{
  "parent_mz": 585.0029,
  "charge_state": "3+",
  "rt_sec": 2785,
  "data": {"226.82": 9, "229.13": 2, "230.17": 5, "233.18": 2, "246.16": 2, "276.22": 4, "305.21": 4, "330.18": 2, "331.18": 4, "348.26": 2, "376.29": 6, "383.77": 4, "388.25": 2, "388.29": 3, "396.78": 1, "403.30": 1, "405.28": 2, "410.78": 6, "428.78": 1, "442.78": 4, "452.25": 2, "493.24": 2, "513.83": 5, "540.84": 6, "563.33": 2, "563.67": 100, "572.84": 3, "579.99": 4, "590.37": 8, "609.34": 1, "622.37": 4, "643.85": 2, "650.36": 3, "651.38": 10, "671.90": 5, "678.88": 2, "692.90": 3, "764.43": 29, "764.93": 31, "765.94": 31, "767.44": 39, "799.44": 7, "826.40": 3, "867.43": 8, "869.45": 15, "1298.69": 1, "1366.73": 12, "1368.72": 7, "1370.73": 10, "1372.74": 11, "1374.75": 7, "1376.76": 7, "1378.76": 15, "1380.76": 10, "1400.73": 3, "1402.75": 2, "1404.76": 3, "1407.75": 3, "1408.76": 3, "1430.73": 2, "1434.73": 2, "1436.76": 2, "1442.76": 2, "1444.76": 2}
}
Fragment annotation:
246.16	y2
609.34	y5
869.45	y7
651.38	y8++
452.25	b1
442.78	b2++
572.84	b4++
622.37	b5++
229.13	y2-NH3
330.18	y3-NH3
493.24	y4-NH3
563.67	parent-CH4SO+++
305.21	intact tag
Shortlist:
#1 [TMTpro]-M[Oxidation]K[TMTpro]PYVYTAR [0.90]
Precursor mass error: -1.2 ppm
Cleavages seen: 5 of 8
Taxon: Bdellovibrio bacteriovorus
Measured neutral mass: 1751.987 Da

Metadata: The sample derives from Bdellovibrio bacteriovorus HD100. Sample conditions: strain: HD100 and K-12 MG1655; material: cell pellet; genotype: wild type; medium: Ca/HEPES buffer. Digestion: trypsin. The instrument was Orbitrap Fusion Lumos.